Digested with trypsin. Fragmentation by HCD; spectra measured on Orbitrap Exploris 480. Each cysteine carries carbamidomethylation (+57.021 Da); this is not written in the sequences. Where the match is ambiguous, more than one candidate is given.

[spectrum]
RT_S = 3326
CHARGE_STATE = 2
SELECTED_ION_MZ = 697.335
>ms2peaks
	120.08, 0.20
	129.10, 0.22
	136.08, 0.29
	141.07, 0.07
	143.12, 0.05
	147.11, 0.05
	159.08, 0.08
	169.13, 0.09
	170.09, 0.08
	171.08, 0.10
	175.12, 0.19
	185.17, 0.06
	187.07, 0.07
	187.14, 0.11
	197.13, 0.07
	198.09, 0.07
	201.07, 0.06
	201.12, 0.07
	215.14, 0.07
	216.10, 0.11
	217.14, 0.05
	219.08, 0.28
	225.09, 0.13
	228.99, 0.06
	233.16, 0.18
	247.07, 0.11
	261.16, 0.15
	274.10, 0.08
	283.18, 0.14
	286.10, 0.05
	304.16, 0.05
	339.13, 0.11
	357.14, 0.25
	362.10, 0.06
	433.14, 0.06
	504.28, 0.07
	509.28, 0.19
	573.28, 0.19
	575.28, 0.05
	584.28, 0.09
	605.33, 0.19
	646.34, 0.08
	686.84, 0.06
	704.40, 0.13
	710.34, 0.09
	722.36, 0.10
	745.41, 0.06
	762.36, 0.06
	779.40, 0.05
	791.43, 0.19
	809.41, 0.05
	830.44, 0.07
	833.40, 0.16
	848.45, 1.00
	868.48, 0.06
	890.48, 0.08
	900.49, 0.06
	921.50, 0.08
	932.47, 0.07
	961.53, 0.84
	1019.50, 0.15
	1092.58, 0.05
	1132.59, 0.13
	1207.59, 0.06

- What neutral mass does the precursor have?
  Using (m/z − 1.00728) × 2, the mass is 1392.655 Da.

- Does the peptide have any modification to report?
  Yes, the peptide bears deamidation on N3.

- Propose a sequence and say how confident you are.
  ADN(+0.98)MIGSVTSIER [98%]

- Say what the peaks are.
  175.12 → y1
304.16 → y2
504.28 → y4
605.33 → y5
704.40 → y6
791.43 → y7
848.45 → y8
961.53 → y9
1092.58 → y10
1207.59 → y11
187.07 → b2
433.14 → b4
830.44 → y8-H2O
159.08 → a2
274.10 → a3
362.10 → int. DN(+0.98)M

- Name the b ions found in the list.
  b2 and b4.

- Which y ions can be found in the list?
  y1, y2, y4, y5, y6, y7, y8, y9, y10 and y11.

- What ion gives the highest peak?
  Identity of m/z 848.45: y8 - the last 8 residues (GSVTSIER), charge 1+.

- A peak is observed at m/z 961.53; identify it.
  Peak m/z 961.53 -> y9: the last 9 residues (IGSVTSIER), charge 1+.